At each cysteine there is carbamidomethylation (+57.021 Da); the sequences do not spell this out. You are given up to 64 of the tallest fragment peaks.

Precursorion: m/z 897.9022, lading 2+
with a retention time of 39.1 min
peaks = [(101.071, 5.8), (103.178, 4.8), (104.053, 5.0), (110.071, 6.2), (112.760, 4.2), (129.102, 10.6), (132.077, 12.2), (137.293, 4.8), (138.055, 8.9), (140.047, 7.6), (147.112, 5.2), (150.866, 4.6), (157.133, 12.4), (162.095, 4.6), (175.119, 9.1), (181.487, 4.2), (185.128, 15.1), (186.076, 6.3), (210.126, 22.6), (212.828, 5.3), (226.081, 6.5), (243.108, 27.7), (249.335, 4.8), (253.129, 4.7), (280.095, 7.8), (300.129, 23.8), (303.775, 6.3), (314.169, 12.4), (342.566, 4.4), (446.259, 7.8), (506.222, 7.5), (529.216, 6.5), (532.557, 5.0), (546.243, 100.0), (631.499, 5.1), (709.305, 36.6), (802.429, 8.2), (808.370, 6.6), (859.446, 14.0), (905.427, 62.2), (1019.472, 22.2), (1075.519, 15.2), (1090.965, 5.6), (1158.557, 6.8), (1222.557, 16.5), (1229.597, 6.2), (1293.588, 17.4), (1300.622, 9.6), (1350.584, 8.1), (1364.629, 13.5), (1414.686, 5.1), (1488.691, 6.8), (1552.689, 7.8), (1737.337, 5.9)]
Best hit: NQGMAAM[+15.9949]SEGNLEDAIK
Conf.: high
Elemental formula: C71H119N21O29S2
Monoisotopic mass: 1793.7924 Da
Error: -1.4 ppm
Share of listed intensity explained: 31%
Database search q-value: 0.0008
From protein: Hsc70-interacting protein-like isoform X1 (LOC116288312, A0A6P8H644)
Residues: 129-145
Stretches of unproven order: N1-Q2, S8-E9, N11-E13, D14-I16
Fragment annotation:
- 147.11: y1
- 446.26: y4
- 802.43: y7
- 859.45: y8
- 1075.52: y10
- 1222.56: y11
- 1293.59: y12
- 1364.63: y13
- 1552.69: y15
- 243.11: b2
- 300.13: b3
- 129.10: y1-18
- 1158.56: y11-64
- 1229.60: y12-64
- 1488.69: y15-64
- 226.08: b2-17
- 101.07: imm Q
- 104.05: imm M

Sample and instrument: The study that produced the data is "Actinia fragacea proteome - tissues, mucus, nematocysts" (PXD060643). Sample organism: Actinia fragacea. Protease: trypsin. MS instrument: Q Exactive HF.